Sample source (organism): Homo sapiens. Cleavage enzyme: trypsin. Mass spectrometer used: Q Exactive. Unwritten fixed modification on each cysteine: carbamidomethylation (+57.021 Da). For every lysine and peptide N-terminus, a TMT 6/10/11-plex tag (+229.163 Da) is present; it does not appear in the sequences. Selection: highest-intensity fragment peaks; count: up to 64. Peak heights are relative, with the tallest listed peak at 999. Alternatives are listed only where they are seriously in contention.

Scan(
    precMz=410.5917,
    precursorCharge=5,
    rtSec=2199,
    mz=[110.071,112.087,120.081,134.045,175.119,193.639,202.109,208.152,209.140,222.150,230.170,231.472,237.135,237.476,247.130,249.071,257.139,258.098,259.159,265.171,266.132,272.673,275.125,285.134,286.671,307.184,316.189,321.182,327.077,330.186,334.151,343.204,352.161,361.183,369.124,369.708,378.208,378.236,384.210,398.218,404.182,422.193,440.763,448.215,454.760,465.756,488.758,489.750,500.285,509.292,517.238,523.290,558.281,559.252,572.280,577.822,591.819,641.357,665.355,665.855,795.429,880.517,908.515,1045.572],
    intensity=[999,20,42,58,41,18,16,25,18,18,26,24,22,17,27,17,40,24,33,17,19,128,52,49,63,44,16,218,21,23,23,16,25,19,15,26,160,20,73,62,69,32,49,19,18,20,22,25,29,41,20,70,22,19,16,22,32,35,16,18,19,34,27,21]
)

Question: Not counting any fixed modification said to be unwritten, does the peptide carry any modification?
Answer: Yes, it has phosphorylation on S4.

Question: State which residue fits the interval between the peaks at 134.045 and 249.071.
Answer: They sit 115.026 apart, and that matches aspartate (D) (residue mass 115.027).

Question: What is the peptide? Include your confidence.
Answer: RGES[Phospho]PGLHHFHHVDD
Confidence: 99%

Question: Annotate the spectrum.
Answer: y1 +D (134.05), y2 +D (249.07), b1²⁺ +R (193.64), b2²⁺ +G (222.15), b3²⁺ +E (286.67), b8²⁺ (572.28), b4-H3PO4 (641.36), b4-H3PO4²⁺ (321.18), b5-H3PO4²⁺ (369.71), b6-H3PO4 (795.43), b6-H3PO4²⁺ (398.22), b7-H3PO4 (908.52), b7-H3PO4²⁺ (454.76), b8-H3PO4 (1045.57), b8-H3PO4²⁺ (523.29), b9-H3PO4²⁺ (591.82), b10-H3PO4²⁺ (665.36), int(HV-CO) (209.14), int(HV) (237.14), int(HH-CO) (247.13), int(HF-CO) (257.14), int(HH) (275.13), int(HF) (285.13), int(HVD) (352.16), int(HHF) (422.19), int(HHFH) (559.25), H immonium (110.07), R-NH3 immonium (112.09), F immonium (120.08), intact tag (230.17), b10-H3PO4²⁺ iso1 (665.86)

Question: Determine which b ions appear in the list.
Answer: b1, b2, b3 and b8.

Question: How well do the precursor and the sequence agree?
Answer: Theory gives m/z 410.5916; the error is then +0.2 ppm.

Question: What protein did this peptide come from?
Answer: Isoform 5 of Regulation of nuclear pre-mRNA domain-containing protein 2 (RPRD2, Q5VT52-5), residues 920 to 934.

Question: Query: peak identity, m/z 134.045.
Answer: Ion y1 is the peak at m/z 134.045: the last residue (D), charge 1+.